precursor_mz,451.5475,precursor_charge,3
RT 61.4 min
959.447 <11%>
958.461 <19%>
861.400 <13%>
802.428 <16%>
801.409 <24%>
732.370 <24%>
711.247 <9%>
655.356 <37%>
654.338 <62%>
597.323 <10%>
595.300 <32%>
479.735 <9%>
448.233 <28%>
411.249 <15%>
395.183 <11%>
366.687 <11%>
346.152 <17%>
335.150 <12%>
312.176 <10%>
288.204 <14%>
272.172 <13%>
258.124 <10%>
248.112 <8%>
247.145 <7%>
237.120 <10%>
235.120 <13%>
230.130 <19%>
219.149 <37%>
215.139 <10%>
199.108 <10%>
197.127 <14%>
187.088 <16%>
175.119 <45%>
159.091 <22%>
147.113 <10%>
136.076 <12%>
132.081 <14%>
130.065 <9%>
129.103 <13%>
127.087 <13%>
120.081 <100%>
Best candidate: AWHPEHFLC[Carbamidomethyl]R
Reliability: very strong, 99%
PTMs: carbamidomethylation on C9
Elemental formula: C62H85N19O14S
Theoretical neutral mass: 1351.6244 Da
Mass error: -2.8 ppm
Protein match: Transforming growth factor beta-1-induced transcript 1 protein (Tgfb1i1, Q99PD6)
Precursor neutral mass: 1351.621 Da
Order taken from the database: A1-W2
Ion assignments: 120.08 -> Imm-F, 159.09 -> Imm-W, 175.12 -> y_1, 230.13 -> a_2, 235.12 -> internal-HP, 258.12 -> b_2, 335.15 -> y_2, 366.69 -> y_5(2+), 395.18 -> b_3, 448.23 -> y_3, 479.74 -> y_7(2+), 595.30 -> y_4, 732.37 -> y_5, 861.40 -> y_6, 958.46 -> y_7

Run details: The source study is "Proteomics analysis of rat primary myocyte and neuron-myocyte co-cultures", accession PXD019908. Sample origin: Rattus norvegicus. Recorded for this sample: material: neonatal cardiomyocyte and sympathetic neuron co-culture cells; treatment: co-culture with sympathetic stellate neurons. Proteolysis: trypsin. Which instrument? Q Exactive.